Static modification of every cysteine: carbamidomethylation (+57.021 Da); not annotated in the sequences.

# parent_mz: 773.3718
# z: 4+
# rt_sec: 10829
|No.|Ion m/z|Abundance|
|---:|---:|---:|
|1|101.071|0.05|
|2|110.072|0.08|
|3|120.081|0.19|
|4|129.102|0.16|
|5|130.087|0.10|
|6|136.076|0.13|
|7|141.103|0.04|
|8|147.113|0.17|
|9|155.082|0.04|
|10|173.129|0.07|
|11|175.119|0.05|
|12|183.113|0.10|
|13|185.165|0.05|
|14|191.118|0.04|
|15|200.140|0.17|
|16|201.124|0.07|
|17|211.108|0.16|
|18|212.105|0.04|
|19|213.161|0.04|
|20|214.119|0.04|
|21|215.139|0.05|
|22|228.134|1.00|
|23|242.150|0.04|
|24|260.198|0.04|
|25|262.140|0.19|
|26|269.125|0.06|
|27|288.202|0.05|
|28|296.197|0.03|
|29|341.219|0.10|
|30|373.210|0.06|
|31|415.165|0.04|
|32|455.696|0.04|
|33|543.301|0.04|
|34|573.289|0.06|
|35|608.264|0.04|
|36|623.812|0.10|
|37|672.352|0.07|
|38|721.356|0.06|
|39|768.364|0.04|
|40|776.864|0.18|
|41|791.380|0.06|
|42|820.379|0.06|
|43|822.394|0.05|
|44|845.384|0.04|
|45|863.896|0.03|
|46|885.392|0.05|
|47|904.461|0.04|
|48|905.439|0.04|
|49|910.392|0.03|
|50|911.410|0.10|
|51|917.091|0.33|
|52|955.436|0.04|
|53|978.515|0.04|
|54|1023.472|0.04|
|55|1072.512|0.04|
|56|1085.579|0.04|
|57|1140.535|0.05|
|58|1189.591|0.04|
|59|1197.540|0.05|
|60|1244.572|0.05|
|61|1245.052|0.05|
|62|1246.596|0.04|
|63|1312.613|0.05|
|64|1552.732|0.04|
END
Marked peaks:
- 147.113: y1
- 262.140: y2
- 573.289: y5
- 1552.732: y13
- 776.864: y13^2
- 820.379: y14^2
- 863.896: y15^2
- 917.091: y25^3
- 228.134: b2
- 341.219: b3
- 129.102: y1-H2O
- 130.087: y1-NH3
- 211.108: b2-NH3
- 200.140: a2
- 155.082: int. PG
- 173.129: int. LS-CO
- 183.113: int. LS-H2O
- 201.124: int. LS
- 242.150: int. QL
- 269.125: int. PGN
- 608.264: int. PGNMAH
- 101.071: imm(Q)
- 110.072: imm(H)
- 120.081: imm(F)
Likeliest peptide: INIPGNMAHSSQLSSPGFCNTFRPVDDK picked at isotope +1 - strong
Mods: only the fixed ones
Backbone bonds with an ion: 8 of 27
Organism: Homo sapiens
Measured neutral mass: 3089.458 Da (M+1 peak)

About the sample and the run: Sample: Homo sapiens. The digesting enzyme was trypsin. Fragmentation method: HCD.